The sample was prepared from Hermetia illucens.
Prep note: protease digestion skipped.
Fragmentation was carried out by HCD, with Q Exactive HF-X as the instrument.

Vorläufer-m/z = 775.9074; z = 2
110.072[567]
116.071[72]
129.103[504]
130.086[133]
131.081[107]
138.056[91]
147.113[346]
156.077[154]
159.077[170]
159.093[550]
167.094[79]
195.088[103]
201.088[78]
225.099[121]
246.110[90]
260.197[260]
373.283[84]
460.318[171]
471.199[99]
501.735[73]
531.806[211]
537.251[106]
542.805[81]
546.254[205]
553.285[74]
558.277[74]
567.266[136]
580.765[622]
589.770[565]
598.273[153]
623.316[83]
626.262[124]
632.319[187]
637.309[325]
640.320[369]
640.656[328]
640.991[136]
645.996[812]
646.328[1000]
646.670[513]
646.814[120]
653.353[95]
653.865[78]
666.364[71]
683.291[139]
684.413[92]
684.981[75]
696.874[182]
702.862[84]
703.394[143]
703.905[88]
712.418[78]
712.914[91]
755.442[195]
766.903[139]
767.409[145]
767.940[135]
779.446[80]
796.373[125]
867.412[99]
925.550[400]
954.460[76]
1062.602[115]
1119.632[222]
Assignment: SASWGHGIASHSLIK
Posterior probability: 99%
Chemical formula: C69H107N21O20
Theoretical neutral mass: 1549.8001 Da
Precursor mass error: +0.1 ppm
Intensity explained: 59%
Stretches of unproven order: S1-A2, S10-H11
Explained peaks: b12-H2O++ (580.77); immonium H (110.07); b12++ (589.77); immonium W (159.09); y1-H2O+ (129.10); y9+ (925.55); y1+ (147.11); b13-H2O++ (637.31); y2+ (260.20); y11+ (1119.63); y10++ (531.81); b11++ (546.25); y7+ (755.44); y13++ (696.87); y4+ (460.32); b2+ (159.08); a6+ (598.27); prec-H2O++ isotope (767.41); b7+ (683.29); prec-H2O++ (766.90); y1-NH3+ (130.09); b8+ (796.37); b6+ (626.26); int. SH (225.10); y10+ (1062.60); a2+ (131.08); b11-H2O++ (537.25); int. GH (195.09); b9+ (867.41); b5-H2O+ (471.20); y12++ (653.35); y6+ (684.41); b3+ (246.11); y3+ (373.28); b14++ (702.86); int. GH-CO (167.09)